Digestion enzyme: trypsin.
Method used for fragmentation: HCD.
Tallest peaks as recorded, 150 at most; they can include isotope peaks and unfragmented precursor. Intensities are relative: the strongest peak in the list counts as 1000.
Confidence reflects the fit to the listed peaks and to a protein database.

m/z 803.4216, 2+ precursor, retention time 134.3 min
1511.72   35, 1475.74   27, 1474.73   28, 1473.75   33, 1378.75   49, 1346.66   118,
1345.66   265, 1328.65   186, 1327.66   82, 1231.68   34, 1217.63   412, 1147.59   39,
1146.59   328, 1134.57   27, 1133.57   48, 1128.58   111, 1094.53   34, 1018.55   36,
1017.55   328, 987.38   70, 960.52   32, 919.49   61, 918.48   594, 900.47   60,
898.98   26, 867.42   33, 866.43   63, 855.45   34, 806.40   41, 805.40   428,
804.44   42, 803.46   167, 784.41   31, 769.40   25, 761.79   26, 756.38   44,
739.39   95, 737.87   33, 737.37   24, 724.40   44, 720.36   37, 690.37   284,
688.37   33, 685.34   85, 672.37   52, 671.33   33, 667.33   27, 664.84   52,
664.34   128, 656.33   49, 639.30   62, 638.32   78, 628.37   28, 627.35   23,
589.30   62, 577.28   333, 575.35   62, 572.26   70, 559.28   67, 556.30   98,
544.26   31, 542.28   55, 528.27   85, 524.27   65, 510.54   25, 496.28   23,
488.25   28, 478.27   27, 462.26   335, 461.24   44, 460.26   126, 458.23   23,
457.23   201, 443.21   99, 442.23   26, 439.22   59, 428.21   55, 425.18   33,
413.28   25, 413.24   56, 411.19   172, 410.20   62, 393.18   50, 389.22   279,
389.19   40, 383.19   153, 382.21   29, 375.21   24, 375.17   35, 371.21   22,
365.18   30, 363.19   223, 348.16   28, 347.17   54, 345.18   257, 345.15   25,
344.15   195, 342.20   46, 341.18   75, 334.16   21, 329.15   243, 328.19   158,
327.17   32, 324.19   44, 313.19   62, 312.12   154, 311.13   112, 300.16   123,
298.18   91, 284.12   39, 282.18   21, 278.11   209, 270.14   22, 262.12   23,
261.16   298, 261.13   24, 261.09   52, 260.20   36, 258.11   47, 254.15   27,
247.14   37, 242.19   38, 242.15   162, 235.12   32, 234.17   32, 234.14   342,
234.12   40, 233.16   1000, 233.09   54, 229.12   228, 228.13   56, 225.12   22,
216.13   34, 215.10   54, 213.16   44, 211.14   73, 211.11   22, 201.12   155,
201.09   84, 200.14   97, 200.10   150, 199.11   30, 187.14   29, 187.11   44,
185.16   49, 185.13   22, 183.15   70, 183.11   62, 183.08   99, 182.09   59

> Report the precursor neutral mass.
Mass (neutral) 1604.829 Da, computed as (m/z − 1.00728) × 2.

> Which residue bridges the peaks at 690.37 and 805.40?
Gap: 115.03 | Match: aspartate (D) | Residue mass: 115.03

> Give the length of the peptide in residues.
Peptide length = 14 residues.

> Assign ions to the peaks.
183.08 int AE-H2O, 185.16 int VL-CO, 187.11 int DV-CO, 200.10 int QA, 201.09 int AE, 201.12 int EV-CO, 211.11 int EV-H2O, 213.16 int VL, 215.10 int DV, 216.13 y2-H2O, 229.12 int EV, 233.16 a2, 234.14 y2, 234.17 a2 13C, 242.15 int IQ, 261.16 b2, 300.16 int AEV, 311.13 int QAE-H2O, 313.19 int IQA, 324.19 int EVL-H2O, 328.19 int VLD, 329.15 int QAE, 342.20 int EVL, 344.15 int DID, 345.15 int DID 13C, 345.18 y3-H2O, 363.19 y3, 371.21 b3-H2O, 389.22 b3, 413.24 int AEVL, 428.21 int QAEV, 442.23 int IQAE, 443.21 int DIDV, 457.23 int EVLD, 458.23 int EVLD 13C, 460.26 b4, 462.26 y4, 577.28 y5, 589.30 b5, 664.34 y12-H2O^2+, 664.84 y12-H2O^2+ 13C, 688.37 b6, 690.37 y6, 805.40 y7, 806.40 y7 13C, 900.47 y8-H2O, 918.48 y8, 919.49 y8 13C, 1017.55 y9, 1018.55 y9 13C, 1128.58 y10-H2O, 1146.59 y10, 1147.59 y10 13C, 1217.63 y11, 1327.66 y12-H2O, 1328.65 y12-NH3

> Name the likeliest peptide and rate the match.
{"FIQAEVLDIDVESK": "almost certain"}